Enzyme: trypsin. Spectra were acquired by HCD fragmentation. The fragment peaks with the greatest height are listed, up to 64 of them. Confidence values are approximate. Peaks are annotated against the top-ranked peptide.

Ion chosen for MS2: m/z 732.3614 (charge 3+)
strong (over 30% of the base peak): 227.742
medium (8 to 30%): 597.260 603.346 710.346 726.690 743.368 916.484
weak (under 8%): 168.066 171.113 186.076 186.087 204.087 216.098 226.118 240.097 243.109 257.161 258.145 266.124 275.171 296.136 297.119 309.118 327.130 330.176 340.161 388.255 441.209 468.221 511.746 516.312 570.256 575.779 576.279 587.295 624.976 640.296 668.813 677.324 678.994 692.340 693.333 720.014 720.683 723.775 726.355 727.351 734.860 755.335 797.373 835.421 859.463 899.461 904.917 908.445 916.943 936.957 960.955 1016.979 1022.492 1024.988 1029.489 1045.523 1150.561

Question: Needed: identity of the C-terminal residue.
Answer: K, that is, lysine.

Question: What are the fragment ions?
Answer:
mz,ion
275.171,y2 +QK
388.255,y3 +L
516.312,y4 +Q
603.346,y5 +S
859.463,y7 +QQ
916.484,y8 +G
1045.523,y9 +E
587.295,y10^2 +Q
743.368,y14^2
340.161,b3 +TTH
468.221,b4 +Q
597.260,b5 +E
710.346,b6 +L
908.445,b8 +PT
1022.492,b10 +GG
511.746,b10^2
1150.561,b11 +Q
575.779,b11^2
640.296,b12^2 +E
668.813,b13^2 +G
960.955,b18^2
1024.988,b19^2 +Q
257.161,y2-18
258.145,y2-17
899.461,y8-17
734.860,y14-17^2
692.340,b6-18
726.355,p-18^3
726.690,p-17^3
186.087,GQ internal
216.098,QS internal
243.109,GGQ internal
266.124,HQ internal
441.209,PTGGQ internal
576.279,b11^2 13C

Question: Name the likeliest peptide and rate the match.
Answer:
- TTHQELPTGGQEGQQSQLQK, probability 0.99

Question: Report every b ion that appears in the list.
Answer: b3, b4, b5, b6, b8, b10, b11, b12, b13, b18 and b19.

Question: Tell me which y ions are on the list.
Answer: y2, y3, y4, y5, y7, y8, y9, y10 and y14.

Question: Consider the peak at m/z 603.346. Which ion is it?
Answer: Ion y5 is the peak at m/z 603.346: the last 5 residues (SQLQK), charge 1+.